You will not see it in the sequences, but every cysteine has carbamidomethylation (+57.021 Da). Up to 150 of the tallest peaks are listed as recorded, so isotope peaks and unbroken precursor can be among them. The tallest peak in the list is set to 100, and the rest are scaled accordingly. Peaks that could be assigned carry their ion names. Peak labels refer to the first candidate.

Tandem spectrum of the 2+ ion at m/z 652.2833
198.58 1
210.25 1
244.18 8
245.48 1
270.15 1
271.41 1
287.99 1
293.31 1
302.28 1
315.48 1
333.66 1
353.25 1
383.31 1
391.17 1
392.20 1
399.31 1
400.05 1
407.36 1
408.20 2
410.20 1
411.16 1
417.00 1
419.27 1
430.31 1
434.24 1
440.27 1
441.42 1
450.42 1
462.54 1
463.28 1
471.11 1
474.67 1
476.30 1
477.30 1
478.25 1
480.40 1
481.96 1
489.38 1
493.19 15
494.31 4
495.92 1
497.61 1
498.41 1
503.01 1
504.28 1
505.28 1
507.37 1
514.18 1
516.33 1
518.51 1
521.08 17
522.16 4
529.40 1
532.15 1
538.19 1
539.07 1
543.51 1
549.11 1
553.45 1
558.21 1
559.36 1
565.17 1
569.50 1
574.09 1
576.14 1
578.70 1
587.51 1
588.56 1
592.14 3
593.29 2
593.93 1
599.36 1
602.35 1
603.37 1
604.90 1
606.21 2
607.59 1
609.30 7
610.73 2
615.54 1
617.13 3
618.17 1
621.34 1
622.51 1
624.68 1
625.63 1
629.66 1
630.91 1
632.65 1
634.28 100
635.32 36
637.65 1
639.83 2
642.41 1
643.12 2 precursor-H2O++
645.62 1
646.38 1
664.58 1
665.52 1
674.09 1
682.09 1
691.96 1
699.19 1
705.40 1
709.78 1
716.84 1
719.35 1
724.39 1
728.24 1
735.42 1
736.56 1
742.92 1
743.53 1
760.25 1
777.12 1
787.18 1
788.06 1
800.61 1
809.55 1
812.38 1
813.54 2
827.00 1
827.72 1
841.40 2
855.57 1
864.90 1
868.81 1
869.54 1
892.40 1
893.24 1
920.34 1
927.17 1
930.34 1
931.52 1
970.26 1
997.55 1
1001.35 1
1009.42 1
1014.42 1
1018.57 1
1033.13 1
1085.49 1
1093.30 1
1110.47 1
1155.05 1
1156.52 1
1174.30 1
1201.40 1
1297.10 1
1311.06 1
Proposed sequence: GVPEDTEIEDAE (90%)
PTMs: none
Elemental formula: C53H82N12O26
Share of listed intensity explained: 1%
Observed mass: 1302.552 Da
Residues whose order the peaks leave open: G1-E12

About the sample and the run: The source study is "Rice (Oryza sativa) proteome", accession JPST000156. Taxon: Oryza sativa. Recorded for this sample: material: undifferentiated cultured cells; extract: tryptic digest; fraction: SCX flow-through. Digest: trypsin. The spectra come from LTQ Orbitrap, and fragmentation was by CID. MS2 resolution: low (0.5 m/z tolerance).